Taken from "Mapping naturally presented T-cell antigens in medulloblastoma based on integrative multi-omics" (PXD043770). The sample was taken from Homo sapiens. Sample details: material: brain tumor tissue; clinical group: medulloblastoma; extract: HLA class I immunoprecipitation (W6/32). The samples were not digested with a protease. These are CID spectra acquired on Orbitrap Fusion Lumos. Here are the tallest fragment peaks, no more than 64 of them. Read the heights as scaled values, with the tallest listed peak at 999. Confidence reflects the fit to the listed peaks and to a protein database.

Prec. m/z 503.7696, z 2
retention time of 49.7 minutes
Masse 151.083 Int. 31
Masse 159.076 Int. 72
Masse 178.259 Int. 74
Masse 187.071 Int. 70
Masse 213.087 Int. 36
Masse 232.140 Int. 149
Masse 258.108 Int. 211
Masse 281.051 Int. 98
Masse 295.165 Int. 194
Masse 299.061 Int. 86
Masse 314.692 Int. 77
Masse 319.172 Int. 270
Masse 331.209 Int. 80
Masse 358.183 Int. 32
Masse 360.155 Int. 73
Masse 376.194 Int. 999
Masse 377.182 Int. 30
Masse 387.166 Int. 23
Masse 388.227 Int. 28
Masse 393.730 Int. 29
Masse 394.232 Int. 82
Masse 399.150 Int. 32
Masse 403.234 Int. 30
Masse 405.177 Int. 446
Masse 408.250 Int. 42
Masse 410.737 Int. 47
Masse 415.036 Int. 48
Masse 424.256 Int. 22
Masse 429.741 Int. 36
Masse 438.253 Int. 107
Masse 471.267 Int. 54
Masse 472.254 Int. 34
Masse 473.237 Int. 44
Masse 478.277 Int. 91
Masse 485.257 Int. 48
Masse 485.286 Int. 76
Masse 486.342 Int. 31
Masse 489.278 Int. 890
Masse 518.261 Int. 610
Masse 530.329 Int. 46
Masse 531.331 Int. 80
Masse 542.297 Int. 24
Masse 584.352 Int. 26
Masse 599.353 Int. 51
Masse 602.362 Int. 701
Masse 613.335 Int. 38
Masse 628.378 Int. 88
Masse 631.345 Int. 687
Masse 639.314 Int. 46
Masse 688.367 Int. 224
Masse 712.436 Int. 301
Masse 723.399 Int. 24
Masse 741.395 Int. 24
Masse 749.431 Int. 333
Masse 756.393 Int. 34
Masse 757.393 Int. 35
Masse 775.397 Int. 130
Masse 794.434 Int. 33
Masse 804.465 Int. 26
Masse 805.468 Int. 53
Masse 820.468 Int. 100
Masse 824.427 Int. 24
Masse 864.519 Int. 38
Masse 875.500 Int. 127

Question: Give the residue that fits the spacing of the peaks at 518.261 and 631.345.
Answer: Subtraction gives 113.084, which matches the residue mass of leucine or isoleucine (L/I) (113.084).

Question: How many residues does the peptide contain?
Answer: Residues: 10.

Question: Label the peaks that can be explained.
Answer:
y2	232.140
y3	319.172
y4	376.194
y5	489.278
y6	602.362
y7	749.431
y8	820.468
y8 2+	410.737
b2	187.071
b3	258.108
b4	405.177
b5	518.261
b6	631.345
b7	688.367
b8	775.397
y4-H2O	358.183
y5-H2O	471.267
y5-NH3	472.254
y6-H2O	584.352
b4-H2O	387.166
b6-H2O	613.335
b8-H2O	757.393
a2	159.076
a4	377.182
int. AAFI	403.234

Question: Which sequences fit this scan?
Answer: DAAFIIGSGR
Match probability: 0.99

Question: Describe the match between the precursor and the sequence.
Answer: Calculation gives m/z 503.7694, hence an error of +0.3 ppm.